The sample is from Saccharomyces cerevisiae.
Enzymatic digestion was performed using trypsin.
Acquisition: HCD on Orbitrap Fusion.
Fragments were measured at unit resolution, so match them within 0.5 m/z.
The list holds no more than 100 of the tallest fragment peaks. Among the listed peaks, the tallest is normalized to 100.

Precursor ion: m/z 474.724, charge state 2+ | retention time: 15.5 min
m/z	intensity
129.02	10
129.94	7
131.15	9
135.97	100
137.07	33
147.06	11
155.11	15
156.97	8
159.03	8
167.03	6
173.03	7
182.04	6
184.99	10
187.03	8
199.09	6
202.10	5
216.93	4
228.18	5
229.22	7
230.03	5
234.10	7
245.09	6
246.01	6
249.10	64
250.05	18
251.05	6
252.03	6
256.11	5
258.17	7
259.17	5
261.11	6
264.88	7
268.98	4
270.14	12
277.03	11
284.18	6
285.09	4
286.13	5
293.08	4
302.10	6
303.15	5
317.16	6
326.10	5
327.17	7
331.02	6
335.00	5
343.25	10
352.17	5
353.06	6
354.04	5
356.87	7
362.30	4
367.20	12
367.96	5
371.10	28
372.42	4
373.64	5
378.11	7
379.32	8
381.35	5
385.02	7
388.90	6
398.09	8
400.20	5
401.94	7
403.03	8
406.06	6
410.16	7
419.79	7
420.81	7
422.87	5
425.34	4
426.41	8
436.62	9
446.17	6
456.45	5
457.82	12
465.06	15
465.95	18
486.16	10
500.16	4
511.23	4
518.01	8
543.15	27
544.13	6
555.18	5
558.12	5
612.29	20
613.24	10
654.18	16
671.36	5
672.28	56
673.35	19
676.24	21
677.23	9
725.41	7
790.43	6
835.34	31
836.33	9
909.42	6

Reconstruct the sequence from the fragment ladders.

Precursor m/z = 474.724, charge = 2+, neutral mass = 947.433 Da.

y ions in order from the C-terminus, measured from water plus a proton (19.018):
y 155.11: +136.09 = a stretch that the mass alone does not identify
y 270.14: +115.03 = D
y 371.10: +100.96 = T
y 486.16: +115.06 = D
y 543.15: +56.99 = G
y 672.28: +129.13 = E
y 835.34: +163.06 = Y
Delta (MH+ - last y): 113.10 = L/I

b ions: N-terminus first, starting mass one proton (1.007):
b2 277.03: +276.02 = tentatively E + F, or E + M(+15.99), or L/I + Y, order unknown
b3 406.06: +129.03 = E

That gives LYEGDTD[136.09 Da]; these steps do not settle the rest. Leu and Ile weigh the same, so both are written L.

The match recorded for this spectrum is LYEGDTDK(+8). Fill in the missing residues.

Gap 136.09 -> K(+8) (136.109)
The peptide's calculated mass is 947.433 Da.

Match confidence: firm
Fragment annotation:
155.11  y1
270.14  y2
371.10  y3
486.16  y4
543.15  y5
672.28  y6
835.34  y7
277.03  b2
406.06  b3
249.10  a2
378.11  a3
465.95  precursor-H2O++
135.97  imm(Y)
544.13  y5 isotope
673.35  y6 isotope
836.33  y7 isotope